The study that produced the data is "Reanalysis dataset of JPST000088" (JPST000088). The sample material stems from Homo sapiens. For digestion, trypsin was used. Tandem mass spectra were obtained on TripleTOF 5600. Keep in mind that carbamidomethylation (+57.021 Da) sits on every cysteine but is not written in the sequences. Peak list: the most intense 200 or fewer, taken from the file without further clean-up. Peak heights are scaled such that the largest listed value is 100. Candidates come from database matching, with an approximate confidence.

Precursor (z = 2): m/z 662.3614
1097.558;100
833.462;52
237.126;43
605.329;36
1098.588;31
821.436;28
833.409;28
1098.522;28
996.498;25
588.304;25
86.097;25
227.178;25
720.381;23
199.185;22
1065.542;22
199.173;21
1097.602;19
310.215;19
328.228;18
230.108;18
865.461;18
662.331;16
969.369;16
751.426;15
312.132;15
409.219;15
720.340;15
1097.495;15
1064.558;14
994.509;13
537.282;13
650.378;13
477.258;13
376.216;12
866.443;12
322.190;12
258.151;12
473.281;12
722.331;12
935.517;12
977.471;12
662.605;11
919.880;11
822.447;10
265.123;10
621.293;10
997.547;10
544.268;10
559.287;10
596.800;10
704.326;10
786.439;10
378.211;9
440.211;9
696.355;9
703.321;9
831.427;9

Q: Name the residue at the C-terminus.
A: Lysine, symbol K.

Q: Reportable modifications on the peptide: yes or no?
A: No reportable modification.

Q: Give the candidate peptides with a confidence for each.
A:
- LITYLDQTTQK - very high

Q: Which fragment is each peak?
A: immonium L/I = 86.097; b2 = 227.178; b3-H2O = 310.215; b3 = 328.228; y3 = 376.216; b4-H2O = 473.281; y4 = 477.258; y5-NH3 = 588.304; y5 = 605.329; y6-NH3 = 703.321; y6 = 720.340; y8 = 996.498; y9 = 1097.558

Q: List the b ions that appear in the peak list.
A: b2 and b3.